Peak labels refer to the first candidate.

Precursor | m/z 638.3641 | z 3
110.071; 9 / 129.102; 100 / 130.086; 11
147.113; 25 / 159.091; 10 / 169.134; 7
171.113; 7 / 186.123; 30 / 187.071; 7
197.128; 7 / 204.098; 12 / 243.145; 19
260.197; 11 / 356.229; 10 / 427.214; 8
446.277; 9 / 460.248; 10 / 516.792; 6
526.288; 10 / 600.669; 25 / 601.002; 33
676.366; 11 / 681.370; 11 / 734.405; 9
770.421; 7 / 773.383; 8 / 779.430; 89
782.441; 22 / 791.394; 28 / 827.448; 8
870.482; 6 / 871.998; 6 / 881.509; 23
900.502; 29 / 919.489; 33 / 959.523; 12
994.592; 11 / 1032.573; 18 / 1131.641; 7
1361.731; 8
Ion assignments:
  129.10 y1-18
  130.09 y1-17
  147.11 y1
  159.09 imm W
  169.13 internal-PV-28
  171.11 b2
  186.12 internal-GK
  197.13 internal-PV
  243.15 internal-GGK
  260.20 y2
  356.23 b4
  446.28 y3
  460.25 y7(2+)
  516.79 y8(2+)
  526.29 internal-PVTEV
  600.67 y16(3+)
  601.00 y16(3+)+i
  676.37 y5
  681.37 y11(2+)
  734.41 b14(2+)
  770.42 y13-18(2+)
  773.38 y6-18
  779.43 y13(2+)
  782.44 b8
  791.39 y6
  827.45 b15(2+)
  881.51 b9
  900.50 y16(2+)
  919.49 y7
  994.59 b10
  1032.57 y8
  1131.64 y9
  1361.73 y11
Proposed peptide: IGGKPVTEVIKDTEWLK
Estimated confidence: 0.99
PTMs: none; Formula: C88H145N21O26; Precursor error: +1.8 ppm; Intensity explained: 91%; Measured neutral mass: 1912.070 Da

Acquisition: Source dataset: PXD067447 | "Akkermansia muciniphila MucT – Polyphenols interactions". Sample source (organism): Akkermansia muciniphila ATCC BAA-835. Sample details: strain: MucT (ATCC BAA-835); material: cells; medium: basal medium; treatment: vehicle control; time: 12 h. Peptides were generated by digestion with trypsin. The peptide ions were fragmented by HCD; the mass spectrometer was Orbitrap Exploris 480.